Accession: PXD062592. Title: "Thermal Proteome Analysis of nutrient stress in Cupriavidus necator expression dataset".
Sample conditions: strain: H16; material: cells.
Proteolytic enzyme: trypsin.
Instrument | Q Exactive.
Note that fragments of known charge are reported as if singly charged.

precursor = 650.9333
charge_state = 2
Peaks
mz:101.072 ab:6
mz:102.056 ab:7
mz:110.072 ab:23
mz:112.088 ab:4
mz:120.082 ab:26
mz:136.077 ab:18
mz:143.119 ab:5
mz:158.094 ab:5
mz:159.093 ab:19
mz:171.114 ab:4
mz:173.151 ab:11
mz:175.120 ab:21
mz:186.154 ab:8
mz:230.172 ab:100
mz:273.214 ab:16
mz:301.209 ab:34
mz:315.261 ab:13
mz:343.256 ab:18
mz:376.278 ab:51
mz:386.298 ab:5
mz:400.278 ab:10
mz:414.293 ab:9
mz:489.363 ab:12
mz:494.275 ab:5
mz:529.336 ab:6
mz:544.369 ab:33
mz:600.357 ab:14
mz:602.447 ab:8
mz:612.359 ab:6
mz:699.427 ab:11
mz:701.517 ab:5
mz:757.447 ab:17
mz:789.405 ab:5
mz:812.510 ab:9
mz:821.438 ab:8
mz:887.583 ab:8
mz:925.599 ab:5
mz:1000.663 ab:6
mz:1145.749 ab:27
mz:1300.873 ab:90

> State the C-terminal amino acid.
It is lysine (K).

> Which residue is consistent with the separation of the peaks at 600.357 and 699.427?
The gap equals 99.070 and corresponds to valine (V), which has a residue mass of 99.068.

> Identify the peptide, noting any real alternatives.
(+229.16)-AIGEVLLK(+229.16)
Estimated confidence: 99%

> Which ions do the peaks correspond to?
376.278 (y1) | 489.363 (y2) | 602.447 (y3) | 701.517 (y4) | 887.583 (y6) | 1000.663 (y7) | 301.209 (b1) | 414.293 (b2) | 600.357 (b4) | 699.427 (b5) | 812.510 (b6) | 925.599 (b7) | 273.214 (a1) | 386.298 (a2) | 1300.873 (parent) | 102.056 (imm(E)) | 230.172 (tag ion)

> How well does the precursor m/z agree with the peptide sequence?
The theoretical value, m/z 650.9339, yields a relative error of -0.9 ppm.

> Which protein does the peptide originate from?
ABC transporter permease (H16_A0937, Q0KD38), residues 69 to 76.

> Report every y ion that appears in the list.
y1, y2, y3, y4, y6 and y7.